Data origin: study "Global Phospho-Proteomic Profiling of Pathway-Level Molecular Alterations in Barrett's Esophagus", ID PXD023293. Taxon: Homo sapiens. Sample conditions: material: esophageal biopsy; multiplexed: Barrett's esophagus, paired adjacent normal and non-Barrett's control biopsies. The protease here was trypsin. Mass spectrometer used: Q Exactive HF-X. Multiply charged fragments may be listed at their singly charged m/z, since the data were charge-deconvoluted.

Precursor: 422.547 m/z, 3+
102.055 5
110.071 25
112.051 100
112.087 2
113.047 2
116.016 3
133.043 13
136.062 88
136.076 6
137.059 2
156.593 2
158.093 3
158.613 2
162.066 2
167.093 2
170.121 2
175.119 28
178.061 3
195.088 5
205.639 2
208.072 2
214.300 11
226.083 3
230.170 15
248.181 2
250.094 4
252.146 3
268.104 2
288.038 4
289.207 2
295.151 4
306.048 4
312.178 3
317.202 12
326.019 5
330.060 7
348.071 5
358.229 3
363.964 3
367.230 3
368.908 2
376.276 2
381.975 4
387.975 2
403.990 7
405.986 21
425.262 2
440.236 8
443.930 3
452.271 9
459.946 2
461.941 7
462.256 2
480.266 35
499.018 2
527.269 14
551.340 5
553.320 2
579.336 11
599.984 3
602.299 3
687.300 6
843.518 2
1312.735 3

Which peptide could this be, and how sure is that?
[+229.1629]-SYVC[+57.0215]SGAHR
How sure: confident, 99%

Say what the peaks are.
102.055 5 unknown
110.071 25 immonium H
112.051 100 unknown
112.087 2 immonium R-17
113.047 2 unknown
116.016 3 unknown
133.043 13 immonium C(cam)
136.062 88 unknown
136.076 6 immonium Y
137.059 2 unknown
156.593 2 y2^2+
158.093 3 y1-17
158.613 2 unknown
162.066 2 unknown
167.093 2 unknown
170.121 2 unknown
175.119 28 y1
178.061 3 unknown
195.088 5 unknown
205.639 2 unknown
208.072 2 unknown
214.300 11 unknown
226.083 3 unknown
230.170 15 intact tag
248.181 2 unknown
250.094 4 unknown
252.146 3 unknown
268.104 2 unknown
288.038 4 unknown
289.207 2 a1
295.151 4 y2-17
306.048 4 unknown
312.178 3 y2
317.202 12 b1
326.019 5 unknown
330.060 7 unknown
348.071 5 unknown
358.229 3 unknown
363.964 3 unknown
367.230 3 unknown
368.908 2 unknown
376.276 2 unknown
381.975 4 unknown
387.975 2 unknown
403.990 7 unknown
405.986 21 unknown
425.262 2 unknown
440.236 8 y4
443.930 3 unknown
452.271 9 a2
459.946 2 unknown
461.941 7 unknown
462.256 2 b2-18
480.266 35 b2
499.018 2 unknown
527.269 14 y5
551.340 5 a3
553.320 2 unknown
579.336 11 b3
599.984 3 unknown
602.299 3 unknown
687.300 6 y6
843.518 2 unknown
1312.735 3 unknown

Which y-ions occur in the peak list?
y1, y2, y4, y5 and y6.

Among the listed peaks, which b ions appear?
b1, b2 and b3.

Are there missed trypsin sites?
No missed sites.